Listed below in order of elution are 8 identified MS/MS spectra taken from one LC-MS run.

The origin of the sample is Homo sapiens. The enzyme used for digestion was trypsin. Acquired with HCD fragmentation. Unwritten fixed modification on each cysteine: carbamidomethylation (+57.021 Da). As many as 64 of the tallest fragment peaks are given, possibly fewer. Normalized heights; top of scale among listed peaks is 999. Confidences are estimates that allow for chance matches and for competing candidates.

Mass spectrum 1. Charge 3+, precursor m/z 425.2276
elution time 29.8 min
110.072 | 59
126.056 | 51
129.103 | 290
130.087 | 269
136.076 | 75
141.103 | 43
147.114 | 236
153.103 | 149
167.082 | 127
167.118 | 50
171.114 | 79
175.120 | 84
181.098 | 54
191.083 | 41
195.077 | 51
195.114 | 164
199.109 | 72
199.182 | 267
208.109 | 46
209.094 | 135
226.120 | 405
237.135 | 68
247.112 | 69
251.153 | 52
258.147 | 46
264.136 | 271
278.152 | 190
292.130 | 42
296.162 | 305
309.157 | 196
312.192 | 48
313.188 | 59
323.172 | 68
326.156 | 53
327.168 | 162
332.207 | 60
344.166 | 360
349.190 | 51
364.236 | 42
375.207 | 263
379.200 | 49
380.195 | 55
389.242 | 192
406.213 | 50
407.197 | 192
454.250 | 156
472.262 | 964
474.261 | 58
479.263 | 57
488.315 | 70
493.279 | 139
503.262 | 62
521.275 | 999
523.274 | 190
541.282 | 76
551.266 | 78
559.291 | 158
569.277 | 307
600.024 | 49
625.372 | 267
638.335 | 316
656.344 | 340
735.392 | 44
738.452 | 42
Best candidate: TPQPPPPSPPMK
ID confidence: secure, 99%
Lower-ranked matches: none
Backbone bonds with an ion: 9 of 11
Explained peaks: y1-H2O (129.103) | y1-NH3 (130.087) | y1 (147.114) | PP-CO internal (167.118) | a2 (171.114) | b2-H2O (181.098) | PP internal (195.114) | b2 (199.109) | PQ internal (226.120) | y2 (278.152) | b3-H2O (309.157) | PQP internal (323.172) | PPM internal (326.156) | b3 (327.168) | y3 (375.207) | PPPS internal (379.200) | b4-H2O (406.213) | b4-NH3 (407.197) | y4-H2O (454.250) | y4 (472.262) | y9^2+ (474.261) | a5 (493.279) | b5-H2O (503.262) | b5 (521.275) | y5-H2O (541.282) | y5 (559.291) | y6-H2O (638.335) | y6 (656.344) | y7-H2O (735.392)

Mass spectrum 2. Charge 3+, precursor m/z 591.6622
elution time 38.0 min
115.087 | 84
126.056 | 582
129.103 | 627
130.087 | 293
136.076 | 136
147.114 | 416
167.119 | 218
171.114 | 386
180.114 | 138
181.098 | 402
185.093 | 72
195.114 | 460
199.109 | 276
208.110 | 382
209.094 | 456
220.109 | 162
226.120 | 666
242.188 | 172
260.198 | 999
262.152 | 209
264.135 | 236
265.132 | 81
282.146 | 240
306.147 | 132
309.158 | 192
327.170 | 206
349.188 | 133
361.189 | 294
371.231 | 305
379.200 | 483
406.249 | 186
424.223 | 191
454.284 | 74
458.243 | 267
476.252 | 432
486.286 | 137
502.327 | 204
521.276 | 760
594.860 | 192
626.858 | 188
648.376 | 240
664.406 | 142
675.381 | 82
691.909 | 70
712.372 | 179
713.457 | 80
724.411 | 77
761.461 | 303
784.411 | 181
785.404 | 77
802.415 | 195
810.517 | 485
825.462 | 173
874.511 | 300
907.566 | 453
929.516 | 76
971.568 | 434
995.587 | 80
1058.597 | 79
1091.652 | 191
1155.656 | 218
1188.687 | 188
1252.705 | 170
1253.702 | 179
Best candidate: TPQPPPPSPPM[Oxidation]KLELK
ID confidence: secure, 98%
Lower-ranked matches: none
Backbone bonds with an ion: 11 of 15
Explained peaks: y1-H2O (129.103) | y1-NH3 (130.087) | y1 (147.114) | a2 (171.114) | b2-H2O (181.098) | b2 (199.109) | y2-H2O (242.188) | y2 (260.198) | PPS-H2O internal (264.135) | PPS internal (282.146) | b3-H2O (309.158) | b3 (327.170) | y3-H2O (371.231) | PPPS internal (379.200) | b4 (424.223) | y8-CH4SO^2+ (454.284) | PPPPS internal (476.252) | y8^2+ (486.286) | y4 (502.327) | b5 (521.276) | y11-CH4SO^2+ (594.860) | y11^2+ (626.858) | y12^2+ (675.381) | PPM[Oxidation]KLE internal (712.372) | y6-CH4SO (713.457) | b8-H2O (784.411) | b8 (802.415) | y7-CH4SO (810.517) | y7 (874.511) | y8-CH4SO (907.566) | y8 (971.568) | y9 (1058.597) | y10-CH4SO (1091.652) | y10 (1155.656) | y11 (1252.705) | y11 M+1 (1253.702)

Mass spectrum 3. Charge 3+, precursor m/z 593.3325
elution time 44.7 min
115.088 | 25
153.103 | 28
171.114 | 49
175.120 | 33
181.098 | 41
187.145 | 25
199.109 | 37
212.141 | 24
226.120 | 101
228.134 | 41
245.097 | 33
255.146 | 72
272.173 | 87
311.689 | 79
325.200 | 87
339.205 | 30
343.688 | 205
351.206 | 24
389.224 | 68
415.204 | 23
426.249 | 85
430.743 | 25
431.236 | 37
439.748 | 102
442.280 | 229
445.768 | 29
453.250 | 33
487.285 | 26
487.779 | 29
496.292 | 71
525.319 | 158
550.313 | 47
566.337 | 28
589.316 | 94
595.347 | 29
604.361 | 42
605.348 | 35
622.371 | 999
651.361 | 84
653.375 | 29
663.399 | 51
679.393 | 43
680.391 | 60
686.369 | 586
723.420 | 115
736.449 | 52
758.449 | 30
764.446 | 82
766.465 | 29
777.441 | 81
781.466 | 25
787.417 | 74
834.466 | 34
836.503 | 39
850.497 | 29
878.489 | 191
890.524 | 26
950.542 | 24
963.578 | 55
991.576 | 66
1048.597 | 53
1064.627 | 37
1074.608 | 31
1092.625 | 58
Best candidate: TPARPQLNLTPM[Oxidation]GLPR
ID confidence: secure, 99%
Lower-ranked matches: none
Backbone bonds with an ion: 11 of 15
Explained peaks: a2 (171.114) | y1 (175.120) | b2-H2O (181.098) | b2 (199.109) | PQ internal (226.120) | LN internal (228.134) | PM[Oxidation] internal (245.097) | y2-NH3 (255.146) | y2 (272.173) | y6-CH4SO^2+ (311.689) | PAR internal (325.200) | PQL internal (339.205) | y6^2+ (343.688) | PM[Oxidation]GL internal (415.204) | b4 (426.249) | b8-H2O^2+ (430.743) | b8-NH3^2+ (431.236) | b8^2+ (439.748) | y4 (442.280) | PQLN internal (453.250) | b9-H2O^2+ (487.285) | b9-NH3^2+ (487.779) | b9^2+ (496.292) | y5-CH4SO (525.319) | PARPQ internal (550.313) | PQLNL internal (566.337) | y5 (589.316) | b11^2+ (595.347) | y6-CH4SO (622.371) | b6 (651.361) | PARPQL internal (663.399) | y6 (686.369) | y7-CH4SO (723.420) | a7 (736.449) | b7 (764.446) | y7 (787.417) | y8-CH4SO (836.503) | a8 (850.497) | b8 (878.489) | y9-CH4SO (950.542) | a9 (963.578) | b9 (991.576) | a10 (1064.627) | b10-H2O (1074.608) | b10 (1092.625)

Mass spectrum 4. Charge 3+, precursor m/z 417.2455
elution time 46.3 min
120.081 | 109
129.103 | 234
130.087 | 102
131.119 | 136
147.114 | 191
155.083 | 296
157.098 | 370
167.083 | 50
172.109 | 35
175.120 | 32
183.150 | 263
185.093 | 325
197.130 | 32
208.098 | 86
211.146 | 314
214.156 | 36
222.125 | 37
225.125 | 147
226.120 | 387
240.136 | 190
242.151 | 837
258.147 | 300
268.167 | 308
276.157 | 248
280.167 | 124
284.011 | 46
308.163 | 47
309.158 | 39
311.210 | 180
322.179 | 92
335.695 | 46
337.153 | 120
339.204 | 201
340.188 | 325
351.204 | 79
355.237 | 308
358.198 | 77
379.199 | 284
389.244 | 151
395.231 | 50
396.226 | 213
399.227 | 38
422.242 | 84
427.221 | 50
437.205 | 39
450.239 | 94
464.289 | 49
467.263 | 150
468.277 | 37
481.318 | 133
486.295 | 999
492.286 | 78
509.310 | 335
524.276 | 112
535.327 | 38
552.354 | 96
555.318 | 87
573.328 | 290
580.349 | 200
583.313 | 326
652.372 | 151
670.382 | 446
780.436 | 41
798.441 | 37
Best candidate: LQLPGAPSPLEK
ID confidence: secure, 99%
Lower-ranked matches: none
Backbone bonds with an ion: 10 of 11
Explained peaks: y1-H2O (129.103) | y1-NH3 (130.087) | y1 (147.114) | PG internal (155.083) | PS-CO internal (157.098) | PS-H2O internal (167.083) | LP-CO internal (183.150) | PS internal (185.093) | LP internal (211.146) | a2 (214.156) | b2-NH3 (225.125) | PGA internal (226.120) | b2 (242.151) | y2-H2O (258.147) | LPG internal (268.167) | y2 (276.157) | PLE-H2O internal (322.179) | y6^2+ (335.695) | QLP internal (339.204) | PLE internal (340.188) | b3 (355.237) | y3 (389.244) | PSPL internal (395.231) | QLPG internal (396.226) | SPLE internal (427.221) | a5 (481.318) | y4 (486.295) | b5-NH3 (492.286) | b5 (509.310) | PSPLE internal (524.276) | a6 (552.354) | y5-H2O (555.318) | y5 (573.328) | b6 (580.349) | y6-H2O (652.372) | y6 (670.382) | y8-H2O (780.436) | y8 (798.441)

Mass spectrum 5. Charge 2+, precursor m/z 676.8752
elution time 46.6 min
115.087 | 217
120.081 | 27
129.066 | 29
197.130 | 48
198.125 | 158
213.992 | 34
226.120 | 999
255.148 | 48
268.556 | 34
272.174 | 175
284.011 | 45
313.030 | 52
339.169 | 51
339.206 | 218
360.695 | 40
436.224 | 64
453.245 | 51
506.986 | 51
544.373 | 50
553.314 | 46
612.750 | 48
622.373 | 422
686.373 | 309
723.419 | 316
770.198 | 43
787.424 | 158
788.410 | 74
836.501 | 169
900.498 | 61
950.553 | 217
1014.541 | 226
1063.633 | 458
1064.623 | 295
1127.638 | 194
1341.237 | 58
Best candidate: PQLNLTPM[Oxidation]GLPR
ID confidence: secure, 99%
Lower-ranked matches: none
Backbone bonds with an ion: 6 of 11
Explained peaks: a2 (198.125) | b2 (226.120) | y2-NH3 (255.148) | y2 (272.174) | b3 (339.206) | b4-NH3 (436.224) | b4 (453.245) | y6-CH4SO (622.373) | y6 (686.373) | y7-CH4SO (723.419) | y7 (787.424) | y8-CH4SO (836.501) | y8 (900.498) | y9-CH4SO (950.553) | y9 (1014.541) | y10-CH4SO (1063.633) | y10 (1127.638)

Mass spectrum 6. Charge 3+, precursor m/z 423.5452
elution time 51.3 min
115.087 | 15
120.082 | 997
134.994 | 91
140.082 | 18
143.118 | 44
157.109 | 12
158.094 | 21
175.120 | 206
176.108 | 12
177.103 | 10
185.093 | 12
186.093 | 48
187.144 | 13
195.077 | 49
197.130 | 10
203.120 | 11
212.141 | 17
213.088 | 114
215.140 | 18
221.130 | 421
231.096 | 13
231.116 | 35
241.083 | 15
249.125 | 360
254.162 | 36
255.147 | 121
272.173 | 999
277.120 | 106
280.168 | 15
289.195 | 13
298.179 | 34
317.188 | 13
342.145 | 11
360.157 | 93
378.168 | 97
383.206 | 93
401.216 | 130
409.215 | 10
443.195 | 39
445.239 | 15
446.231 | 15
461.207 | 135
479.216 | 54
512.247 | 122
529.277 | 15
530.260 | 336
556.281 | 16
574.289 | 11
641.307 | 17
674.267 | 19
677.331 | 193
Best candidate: TFETIFEEPR
ID confidence: secure, 99%
Lower-ranked matches: none
Backbone bonds with an ion: 8 of 9
Explained peaks: Imm-F (120.082) | y1-H2O (157.109) | y1-NH3 (158.094) | y1 (175.120) | TI-CO internal (187.144) | TI-H2O internal (197.130) | TI internal (215.140) | a2 (221.130) | b2-H2O (231.116) | b2 (249.125) | y2-H2O (254.162) | y2-NH3 (255.147) | y2 (272.173) | FE internal (277.120) | b3-H2O (360.157) | b3 (378.168) | y3-H2O (383.206) | y3 (401.216) | y7^2+ (446.231) | b4-H2O (461.207) | b4 (479.216) | y4-H2O (512.247) | y4 (530.260) | b5-H2O (574.289) | y5 (677.331)

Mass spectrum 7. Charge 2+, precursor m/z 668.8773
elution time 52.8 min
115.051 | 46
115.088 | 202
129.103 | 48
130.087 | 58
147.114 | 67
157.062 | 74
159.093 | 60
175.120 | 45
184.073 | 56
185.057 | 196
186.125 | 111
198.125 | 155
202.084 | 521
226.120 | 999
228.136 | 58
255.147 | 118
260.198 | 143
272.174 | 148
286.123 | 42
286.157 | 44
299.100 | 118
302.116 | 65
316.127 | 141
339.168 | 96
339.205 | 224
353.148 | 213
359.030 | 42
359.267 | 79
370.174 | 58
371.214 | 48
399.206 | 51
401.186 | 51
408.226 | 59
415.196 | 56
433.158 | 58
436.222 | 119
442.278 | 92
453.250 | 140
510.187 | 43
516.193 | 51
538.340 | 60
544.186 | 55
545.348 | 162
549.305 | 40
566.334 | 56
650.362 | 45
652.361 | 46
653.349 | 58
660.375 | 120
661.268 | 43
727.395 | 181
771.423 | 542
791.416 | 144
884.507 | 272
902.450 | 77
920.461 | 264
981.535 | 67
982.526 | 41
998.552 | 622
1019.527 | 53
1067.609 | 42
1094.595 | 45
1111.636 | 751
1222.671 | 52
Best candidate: PQLNLTPMGLPR
ID confidence: secure, 99%
Lower-ranked matches: none
Backbone bonds with an ion: 7 of 11
Explained peaks: y1 (175.120) | a2 (198.125) | b2 (226.120) | LN internal (228.136) | y2-NH3 (255.147) | y2 (272.174) | PMG internal (286.123) | b3 (339.205) | PMGL internal (399.206) | b4-NH3 (436.222) | y4 (442.278) | b4 (453.250) | a5 (538.340) | b5-NH3 (549.305) | b5 (566.334) | b6-NH3 (650.362) | y6-NH3 (653.349) | y7 (771.423) | y8 (884.507) | y9 (998.552) | y10 (1111.636) | y11-NH3 (1222.671)

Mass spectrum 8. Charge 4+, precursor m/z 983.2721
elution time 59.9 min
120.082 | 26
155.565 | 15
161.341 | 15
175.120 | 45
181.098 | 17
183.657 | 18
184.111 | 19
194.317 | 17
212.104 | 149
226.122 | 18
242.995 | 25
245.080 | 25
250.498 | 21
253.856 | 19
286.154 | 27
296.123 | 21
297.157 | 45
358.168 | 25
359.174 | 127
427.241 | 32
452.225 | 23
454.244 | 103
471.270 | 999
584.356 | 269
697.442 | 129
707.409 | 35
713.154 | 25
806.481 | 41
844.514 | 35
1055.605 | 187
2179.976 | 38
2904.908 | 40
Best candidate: APQPTLVVMLEDIASPRPPAEGFIDETPNFIIPAQR
ID confidence: probable, 90%
Lower-ranked matches: none
Backbone bonds with an ion: 9 of 35
Explained peaks: Imm-F (120.082) | y1 (175.120) | PN-CO internal (184.111) | PN internal (212.104) | PQ internal (226.122) | ED internal (245.080) | y2-NH3 (286.154) | b3 (297.157) | PNF internal (359.174) | y4-NH3 (454.244) | y4 (471.270) | y5 (584.356) | y6 (697.442) | b7 (707.409) | b8 (806.481) | y7 (844.514) | y9 (1055.605)